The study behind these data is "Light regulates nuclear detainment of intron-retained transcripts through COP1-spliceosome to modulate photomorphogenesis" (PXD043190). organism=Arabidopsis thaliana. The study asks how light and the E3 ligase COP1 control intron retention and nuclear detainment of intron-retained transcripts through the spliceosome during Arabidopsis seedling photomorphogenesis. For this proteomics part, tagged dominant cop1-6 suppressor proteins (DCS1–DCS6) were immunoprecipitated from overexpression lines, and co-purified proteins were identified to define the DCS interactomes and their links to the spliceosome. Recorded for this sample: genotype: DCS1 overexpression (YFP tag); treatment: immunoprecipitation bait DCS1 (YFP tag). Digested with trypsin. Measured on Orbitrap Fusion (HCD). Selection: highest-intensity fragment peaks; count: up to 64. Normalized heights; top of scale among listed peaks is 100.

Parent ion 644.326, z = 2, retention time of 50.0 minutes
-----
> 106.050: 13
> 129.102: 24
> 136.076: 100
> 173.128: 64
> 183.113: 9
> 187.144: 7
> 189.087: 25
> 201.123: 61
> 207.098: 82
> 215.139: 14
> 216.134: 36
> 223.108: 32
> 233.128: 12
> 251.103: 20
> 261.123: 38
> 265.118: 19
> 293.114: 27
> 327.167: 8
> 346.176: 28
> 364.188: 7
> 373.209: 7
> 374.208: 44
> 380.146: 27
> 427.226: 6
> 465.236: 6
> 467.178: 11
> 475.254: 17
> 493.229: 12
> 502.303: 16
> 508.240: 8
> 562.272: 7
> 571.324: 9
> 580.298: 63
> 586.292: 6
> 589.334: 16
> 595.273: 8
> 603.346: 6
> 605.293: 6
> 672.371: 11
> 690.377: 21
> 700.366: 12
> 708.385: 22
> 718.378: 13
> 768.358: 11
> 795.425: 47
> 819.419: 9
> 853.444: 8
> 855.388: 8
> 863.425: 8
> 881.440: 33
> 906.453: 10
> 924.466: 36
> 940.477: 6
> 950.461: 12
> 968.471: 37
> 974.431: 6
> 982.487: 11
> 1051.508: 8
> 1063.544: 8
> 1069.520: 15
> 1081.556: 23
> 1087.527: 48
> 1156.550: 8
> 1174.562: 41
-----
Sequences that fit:
1. ISYESKPYITS	0.99
Modifications: none | Molecular formula: C59H90N12O20 | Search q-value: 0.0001 | Measured neutral mass: 1286.637 Da | Termini: one end was not made by the enzyme
Annotation: y1 at 106.05 | y2 at 207.10 | y5 at 580.30 | y7 at 795.43 | y8 at 924.47 | y9 at 1087.53 | y10 at 1174.56 | b2 at 201.12 | b3 at 364.19 | b4 at 493.23 | b8 at 968.47 | b9 at 1081.56 | y2-H2O at 189.09 | y4-H2O at 465.24 | y6-H2O at 690.38 | y8-H2O at 906.45 | y9-H2O at 1069.52 | y10-H2O at 1156.55 | b2-H2O at 183.11 | b3-H2O at 346.18 | b8-H2O at 950.46 | b9-H2O at 1063.54 | a2 at 173.13 | a8 at 940.48 | int. IT-CO at 187.14 | int. IT at 215.14 | int. SK at 216.13 | int. SY-CO at 223.11 | int. PY-CO at 233.13 | int. SY at 251.10 | int. PY at 261.12 | int. YE-CO at 265.12 | int. YE at 293.11 | int. PYI at 374.21 | int. SYE at 380.15 | int. SYES at 467.18 | int. PYIT at 475.25 | int. KPYI at 502.30 | int. YESK at 508.24 | Y immonium at 136.08